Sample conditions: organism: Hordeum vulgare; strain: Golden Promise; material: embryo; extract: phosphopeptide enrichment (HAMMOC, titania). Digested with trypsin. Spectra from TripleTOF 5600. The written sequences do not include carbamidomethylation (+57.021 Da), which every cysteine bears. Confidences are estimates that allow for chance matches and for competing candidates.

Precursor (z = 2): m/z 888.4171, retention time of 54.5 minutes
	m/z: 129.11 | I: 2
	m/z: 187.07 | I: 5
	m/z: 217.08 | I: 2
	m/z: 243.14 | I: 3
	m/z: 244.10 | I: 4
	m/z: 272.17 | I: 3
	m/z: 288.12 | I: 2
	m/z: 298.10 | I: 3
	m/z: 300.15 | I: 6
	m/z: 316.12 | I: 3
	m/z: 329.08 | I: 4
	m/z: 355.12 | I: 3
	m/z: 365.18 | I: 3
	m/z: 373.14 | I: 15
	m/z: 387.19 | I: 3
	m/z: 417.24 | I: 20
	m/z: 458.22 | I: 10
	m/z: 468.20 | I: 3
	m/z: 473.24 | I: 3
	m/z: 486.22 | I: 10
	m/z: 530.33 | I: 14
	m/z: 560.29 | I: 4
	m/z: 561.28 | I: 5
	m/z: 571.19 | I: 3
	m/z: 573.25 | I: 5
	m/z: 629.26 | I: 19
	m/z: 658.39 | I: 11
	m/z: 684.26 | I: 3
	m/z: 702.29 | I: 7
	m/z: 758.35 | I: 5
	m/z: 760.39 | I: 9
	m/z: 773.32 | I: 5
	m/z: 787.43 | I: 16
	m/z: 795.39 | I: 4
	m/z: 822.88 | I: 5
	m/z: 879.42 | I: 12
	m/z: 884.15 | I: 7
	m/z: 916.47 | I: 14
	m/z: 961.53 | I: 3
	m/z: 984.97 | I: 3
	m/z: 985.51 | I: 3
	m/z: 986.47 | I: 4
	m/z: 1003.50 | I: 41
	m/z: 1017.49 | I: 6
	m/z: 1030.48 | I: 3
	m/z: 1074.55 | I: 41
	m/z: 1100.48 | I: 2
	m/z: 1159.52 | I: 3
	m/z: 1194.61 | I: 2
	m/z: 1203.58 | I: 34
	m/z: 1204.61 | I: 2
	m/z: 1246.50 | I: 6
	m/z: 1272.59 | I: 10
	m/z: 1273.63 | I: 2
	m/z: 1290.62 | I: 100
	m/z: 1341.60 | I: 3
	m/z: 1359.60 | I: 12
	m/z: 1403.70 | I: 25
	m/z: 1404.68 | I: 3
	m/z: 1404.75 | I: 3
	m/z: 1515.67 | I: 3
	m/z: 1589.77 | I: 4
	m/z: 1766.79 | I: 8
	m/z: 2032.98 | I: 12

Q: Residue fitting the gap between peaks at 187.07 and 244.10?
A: The peaks are 57.03 apart, matching glycine (G) with residue mass 57.02.

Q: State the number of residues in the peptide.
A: 16 residues in total.

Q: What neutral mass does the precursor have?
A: 1774.820 Da, obtained as 2 × (m/z − 1.00728).

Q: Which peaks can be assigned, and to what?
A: 187.07 -> b2, 243.14 -> y2-H2O, 244.10 -> b3, 298.10 -> EGE-H2O internal, 316.12 -> EGE internal, 355.12 -> b4-H2O, 373.14 -> b4, 387.19 -> GEIS internal, 417.24 -> y3, 458.22 -> a5, 468.20 -> b5-H2O, 486.22 -> b5, 530.33 -> y4, 573.25 -> b6, 658.39 -> y5, 702.29 -> b7, 758.35 -> b14^2+, 773.32 -> b8, 787.43 -> y6, 795.39 -> y14^2+, 822.88 -> b15^2+, 879.42 -> precursor-H2O^2+, 916.47 -> y7, 985.51 -> y8-H2O, 986.47 -> y8-NH3, 1003.50 -> y8, 1074.55 -> y9, 1203.58 -> y10, 1246.50 -> b12, 1272.59 -> y11-H2O, 1290.62 -> y11, 1341.60 -> b13-H2O, 1359.60 -> b13, 1403.70 -> y12, 1515.67 -> b14, 1589.77 -> y14

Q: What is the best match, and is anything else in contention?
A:
1. GEGEISEASEEQIREL, probability 0.99

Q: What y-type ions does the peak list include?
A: y3, y4, y5, y6, y7, y8, y9, y10, y11, y12 and y14.

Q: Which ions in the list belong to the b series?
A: b2, b3, b4, b5, b6, b7, b8, b12, b13, b14 and b15.

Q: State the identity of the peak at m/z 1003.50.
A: Peak m/z 1003.50 -> y8: the last 8 residues (SEEQIREL), charge 1+.